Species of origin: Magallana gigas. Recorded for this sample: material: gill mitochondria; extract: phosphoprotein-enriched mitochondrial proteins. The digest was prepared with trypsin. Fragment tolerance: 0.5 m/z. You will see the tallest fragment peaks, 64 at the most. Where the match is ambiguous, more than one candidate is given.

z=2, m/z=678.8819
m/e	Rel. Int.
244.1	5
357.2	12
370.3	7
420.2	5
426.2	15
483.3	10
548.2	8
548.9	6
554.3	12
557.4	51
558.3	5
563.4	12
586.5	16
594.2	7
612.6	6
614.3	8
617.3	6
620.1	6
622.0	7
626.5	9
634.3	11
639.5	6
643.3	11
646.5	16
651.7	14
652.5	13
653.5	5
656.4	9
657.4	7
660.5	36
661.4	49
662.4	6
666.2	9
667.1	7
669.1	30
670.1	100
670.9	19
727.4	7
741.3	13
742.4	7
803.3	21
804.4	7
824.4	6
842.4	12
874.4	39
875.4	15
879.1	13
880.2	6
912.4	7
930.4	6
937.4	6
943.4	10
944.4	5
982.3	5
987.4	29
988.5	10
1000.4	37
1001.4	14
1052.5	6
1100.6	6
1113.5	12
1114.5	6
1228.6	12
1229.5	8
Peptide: KGAILAEGQNLSR, 0.99
Formula: C57H101N19O19
Error: -2.1 ppm
Intensity explained: 37%
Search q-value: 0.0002
Precursor neutral mass: 1355.749 Da
Annotation: 244.1 = y2-H2O | 357.2 = y3-H2O | 370.3 = b4 | 483.3 = b5 | 554.3 = b6 | 586.5 = y11^2 | 617.3 = y5 | 656.4 = y6-H2O | 670.1 = precursor-H2O^2 | 803.3 = y7 | 804.4 = y7 isotope | 874.4 = y8 | 875.4 = y8 isotope | 982.3 = b10 | 987.4 = y9 | 988.5 = y9 isotope | 1100.6 = y10 | 1228.6 = y12 | 1229.5 = y12 isotope